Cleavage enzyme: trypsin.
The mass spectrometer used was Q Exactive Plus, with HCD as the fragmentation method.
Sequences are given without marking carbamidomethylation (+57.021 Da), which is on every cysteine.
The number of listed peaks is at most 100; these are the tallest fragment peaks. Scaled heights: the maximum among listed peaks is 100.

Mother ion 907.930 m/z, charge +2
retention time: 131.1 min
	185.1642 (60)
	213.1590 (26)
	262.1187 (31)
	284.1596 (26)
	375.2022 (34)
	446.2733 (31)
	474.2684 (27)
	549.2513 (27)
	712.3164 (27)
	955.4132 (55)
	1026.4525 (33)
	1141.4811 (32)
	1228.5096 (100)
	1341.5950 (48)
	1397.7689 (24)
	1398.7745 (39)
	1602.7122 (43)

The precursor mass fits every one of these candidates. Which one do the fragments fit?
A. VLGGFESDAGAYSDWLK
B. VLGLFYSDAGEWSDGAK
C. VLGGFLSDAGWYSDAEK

VLGGFLSDAGWYSDAEK, candidate C. The number of matched b and y ions is 5 for A, 2 for B and 10 for C.

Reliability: confident
What each peak is:
* 549.2513 = y5
* 712.3164 = y6 +Y
* 955.4132 = y8 +GW
* 1026.4525 = y9 +A
* 1141.4811 = y10 +D
* 1228.5096 = y11 +S
* 1341.5950 = y12 +L
* 1602.7122 = y15 +GGF
* 213.1590 = b2 +VL
* 474.2684 = b5 +GGF
* 185.1642 = a2
* 446.2733 = a5
* 262.1187 = int. GGF
* 375.2022 = int. LGGF